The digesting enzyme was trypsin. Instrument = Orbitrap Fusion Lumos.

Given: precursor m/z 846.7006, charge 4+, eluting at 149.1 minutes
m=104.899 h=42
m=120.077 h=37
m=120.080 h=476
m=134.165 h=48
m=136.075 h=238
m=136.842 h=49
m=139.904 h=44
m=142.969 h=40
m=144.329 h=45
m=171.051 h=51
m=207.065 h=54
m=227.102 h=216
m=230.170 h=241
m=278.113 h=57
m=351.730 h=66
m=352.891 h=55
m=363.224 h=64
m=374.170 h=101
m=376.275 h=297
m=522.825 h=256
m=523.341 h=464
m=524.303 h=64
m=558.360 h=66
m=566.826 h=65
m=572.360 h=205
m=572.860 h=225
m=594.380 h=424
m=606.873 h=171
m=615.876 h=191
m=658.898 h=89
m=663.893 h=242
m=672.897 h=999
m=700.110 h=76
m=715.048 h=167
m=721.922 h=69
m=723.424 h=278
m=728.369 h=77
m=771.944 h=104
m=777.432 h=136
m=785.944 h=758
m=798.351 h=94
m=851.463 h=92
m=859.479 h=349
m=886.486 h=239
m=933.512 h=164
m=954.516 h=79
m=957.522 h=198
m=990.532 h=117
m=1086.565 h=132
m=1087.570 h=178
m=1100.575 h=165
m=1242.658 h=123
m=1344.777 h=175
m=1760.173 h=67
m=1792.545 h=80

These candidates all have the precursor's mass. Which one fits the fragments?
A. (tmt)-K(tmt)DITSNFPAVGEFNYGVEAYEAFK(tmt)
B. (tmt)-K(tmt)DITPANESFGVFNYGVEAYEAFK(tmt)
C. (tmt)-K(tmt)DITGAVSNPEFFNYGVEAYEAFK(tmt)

Choose C, (tmt)-K(tmt)DITGAVSNPEFFNYGVEAYEAFK(tmt). The counts of b and y ions that match are 10 for A, 10 for B and 16 for C.

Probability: 99%
Annotation: 672.897 (b9²⁺) | 785.944 (b11²⁺) | 120.080 (imm. F) | 523.341 (y2) | 594.380 (y3) | 859.479 (b12²⁺) | 376.275 (y1) | 723.424 (y4) | 522.825 (b6²⁺) | 663.893 (b9-H2O²⁺) | 230.170 (tag ion) | 886.486 (y5) | 136.075 (imm. Y) | 572.860 (b7²⁺ iso1) | 227.102 (int PE) | 572.360 (b7²⁺) | 957.522 (y6) | 615.876 (b8²⁺) | 1087.570 (y7 iso1) | 1344.777 (b9) | 606.873 (b8-H2O²⁺) | 777.432 (b11-NH3²⁺) | 1086.565 (y7) | 1242.658 (y9) | 374.170 (int PEF) | 798.351 (int PEFFNY) | 351.730 (b2²⁺) | 278.113 (int NY)